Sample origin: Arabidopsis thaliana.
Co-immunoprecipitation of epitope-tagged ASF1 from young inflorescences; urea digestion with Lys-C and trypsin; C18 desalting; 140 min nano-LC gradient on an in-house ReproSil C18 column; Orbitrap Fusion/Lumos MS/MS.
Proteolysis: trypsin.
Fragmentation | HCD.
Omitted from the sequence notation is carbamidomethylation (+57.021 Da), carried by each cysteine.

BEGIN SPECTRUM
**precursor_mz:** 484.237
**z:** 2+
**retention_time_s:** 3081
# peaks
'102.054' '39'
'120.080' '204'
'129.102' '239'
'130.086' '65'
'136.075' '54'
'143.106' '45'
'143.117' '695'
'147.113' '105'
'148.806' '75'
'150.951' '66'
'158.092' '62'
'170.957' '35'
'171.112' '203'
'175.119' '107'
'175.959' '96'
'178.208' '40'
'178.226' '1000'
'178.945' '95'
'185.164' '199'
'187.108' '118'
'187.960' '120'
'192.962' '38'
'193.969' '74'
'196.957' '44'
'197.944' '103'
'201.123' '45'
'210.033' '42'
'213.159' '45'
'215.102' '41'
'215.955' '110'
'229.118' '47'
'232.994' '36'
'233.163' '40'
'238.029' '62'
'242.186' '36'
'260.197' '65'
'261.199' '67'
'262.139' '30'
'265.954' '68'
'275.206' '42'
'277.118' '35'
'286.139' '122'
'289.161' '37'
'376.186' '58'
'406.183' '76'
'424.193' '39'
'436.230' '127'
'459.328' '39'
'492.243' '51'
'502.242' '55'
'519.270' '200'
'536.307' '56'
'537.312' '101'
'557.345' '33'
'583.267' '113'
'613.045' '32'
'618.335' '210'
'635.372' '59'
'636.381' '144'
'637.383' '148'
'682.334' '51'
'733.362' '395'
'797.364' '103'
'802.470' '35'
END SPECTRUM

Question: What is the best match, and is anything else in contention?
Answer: GLDVM(ox)FNR
Certainty: confident

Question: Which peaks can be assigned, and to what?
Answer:
120.08: imm(F)
143.12: a2
158.09: y1-NH3
171.11: b2
175.12: y1
286.14: b3
289.16: y2
436.23: y3
519.27: y4-CH4SO
583.27: y4
618.34: y5-CH4SO
682.33: y5
733.36: y6-CH4SO
797.36: y6

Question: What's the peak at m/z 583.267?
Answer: The peak at m/z 583.267 belongs to y4, i.e. the last 4 residues (MFNR), charge 1+.

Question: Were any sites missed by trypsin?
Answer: No site was missed.